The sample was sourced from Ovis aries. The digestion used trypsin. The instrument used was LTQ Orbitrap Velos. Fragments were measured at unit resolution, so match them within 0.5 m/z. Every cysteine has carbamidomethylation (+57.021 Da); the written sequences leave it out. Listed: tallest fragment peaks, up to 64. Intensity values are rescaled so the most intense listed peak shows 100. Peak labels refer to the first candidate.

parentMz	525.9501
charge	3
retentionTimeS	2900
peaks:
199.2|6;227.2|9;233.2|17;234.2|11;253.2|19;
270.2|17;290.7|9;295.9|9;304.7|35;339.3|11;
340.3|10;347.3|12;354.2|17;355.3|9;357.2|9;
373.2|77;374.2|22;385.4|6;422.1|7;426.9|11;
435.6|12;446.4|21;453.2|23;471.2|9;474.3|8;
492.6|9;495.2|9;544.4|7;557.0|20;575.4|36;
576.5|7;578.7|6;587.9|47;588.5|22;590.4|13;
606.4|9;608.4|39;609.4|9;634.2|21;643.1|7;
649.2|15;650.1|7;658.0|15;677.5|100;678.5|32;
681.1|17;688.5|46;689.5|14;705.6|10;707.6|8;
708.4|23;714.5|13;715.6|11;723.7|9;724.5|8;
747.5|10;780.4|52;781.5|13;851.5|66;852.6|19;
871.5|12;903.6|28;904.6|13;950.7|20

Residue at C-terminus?
K (lysine).

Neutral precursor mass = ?
1574.828 Da, from (m/z − 1.00728) × 3.

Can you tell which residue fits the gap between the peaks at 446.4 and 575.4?
The gap amounts to 129.0; the matching residue is glutamate (E) at residue mass 129.0.

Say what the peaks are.
199.2 b2-NH3
234.2 y2
347.3 y3
354.2 b7-H2O^2+
385.4 b4-NH3
446.4 y4
471.2 b5-H2O
544.4 y9^2+
557.0 b10-H2O^2+
575.4 y5
576.5 y5 13C
587.9 y10^2+
606.4 b11-H2O^2+
608.4 b6-H2O
609.4 b6-H2O 13C
681.1 y12^2+
688.5 y6
689.5 y6 13C
851.5 y7
852.6 y7 13C
950.7 y8

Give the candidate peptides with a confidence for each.
QSSVSHVYLEVISK [high, 99%]